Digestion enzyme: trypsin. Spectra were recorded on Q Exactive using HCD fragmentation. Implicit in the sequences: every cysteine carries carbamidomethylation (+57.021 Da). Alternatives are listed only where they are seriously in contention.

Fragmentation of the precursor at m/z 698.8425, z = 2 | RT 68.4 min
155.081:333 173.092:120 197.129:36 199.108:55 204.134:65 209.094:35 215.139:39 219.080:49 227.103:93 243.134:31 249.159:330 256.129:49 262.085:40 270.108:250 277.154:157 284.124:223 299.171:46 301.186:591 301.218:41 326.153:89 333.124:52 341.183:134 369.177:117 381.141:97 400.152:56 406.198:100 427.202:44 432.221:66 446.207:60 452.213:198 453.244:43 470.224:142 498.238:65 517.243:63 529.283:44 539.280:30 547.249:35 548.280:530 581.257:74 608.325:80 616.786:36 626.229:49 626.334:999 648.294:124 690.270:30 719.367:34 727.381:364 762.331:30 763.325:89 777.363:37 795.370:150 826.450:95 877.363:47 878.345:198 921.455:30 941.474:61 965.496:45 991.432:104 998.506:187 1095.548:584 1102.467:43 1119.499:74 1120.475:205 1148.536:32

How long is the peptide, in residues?
14 residues long.

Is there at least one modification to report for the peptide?
No, nothing to report.

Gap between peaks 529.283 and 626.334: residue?
Taking the difference yields 97.051, in agreement with proline (P), residue mass 97.053.

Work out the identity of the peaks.
204.134: y(2) +GK | 301.186: y(3) +P | 529.283: y(5) +PM | 626.334: y(6) +P | 727.381: y(7) +T | 826.450: y(8) +V | 941.474: y(9) +D | 998.506: y(10) +G | 1095.548: y(11) +P | 548.280: y(11)^2 | 173.092: b(2) +AT | 539.280: y(11)-18^2 | 155.081: b(2)-18 | 284.124: b(3)-18 | 199.108: internal TP | 209.094: internal EP-18 | 227.103: internal EP | 270.108: internal PGD | 326.153: internal PPM | 369.177: internal PGDV | 427.202: internal TPPM | 470.224: internal PGDVT

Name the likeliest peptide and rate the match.
ATEPGDVTPPMPGK
Confidence in the match: 99%
Close rivals: none close